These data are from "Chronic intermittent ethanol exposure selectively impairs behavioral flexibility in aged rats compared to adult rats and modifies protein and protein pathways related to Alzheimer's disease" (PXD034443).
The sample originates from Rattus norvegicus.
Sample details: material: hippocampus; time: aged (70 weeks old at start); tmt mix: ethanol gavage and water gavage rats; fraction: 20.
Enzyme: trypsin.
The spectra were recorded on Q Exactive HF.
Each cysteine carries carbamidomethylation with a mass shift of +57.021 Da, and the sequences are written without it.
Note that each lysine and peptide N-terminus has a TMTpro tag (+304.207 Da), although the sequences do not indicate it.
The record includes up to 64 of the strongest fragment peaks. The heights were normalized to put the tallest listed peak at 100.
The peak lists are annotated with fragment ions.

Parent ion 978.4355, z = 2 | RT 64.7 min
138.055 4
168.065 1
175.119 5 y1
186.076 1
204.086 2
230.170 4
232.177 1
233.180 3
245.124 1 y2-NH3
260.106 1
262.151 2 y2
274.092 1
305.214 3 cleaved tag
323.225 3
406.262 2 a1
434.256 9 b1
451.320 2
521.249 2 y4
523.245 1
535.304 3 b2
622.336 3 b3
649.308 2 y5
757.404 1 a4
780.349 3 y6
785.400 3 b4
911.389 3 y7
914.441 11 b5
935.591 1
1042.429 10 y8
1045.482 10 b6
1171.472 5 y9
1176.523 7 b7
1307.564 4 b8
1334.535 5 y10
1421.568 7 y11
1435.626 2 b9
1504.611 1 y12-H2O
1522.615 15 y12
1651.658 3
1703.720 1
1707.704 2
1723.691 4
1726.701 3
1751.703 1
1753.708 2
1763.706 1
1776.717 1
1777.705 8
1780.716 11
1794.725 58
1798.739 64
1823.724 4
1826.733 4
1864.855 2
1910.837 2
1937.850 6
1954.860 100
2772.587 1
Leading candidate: ETSYEMMMQCVSR, probability 0.99
Error: -0.9 ppm
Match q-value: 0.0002
Neutral mass: 1954.856 Da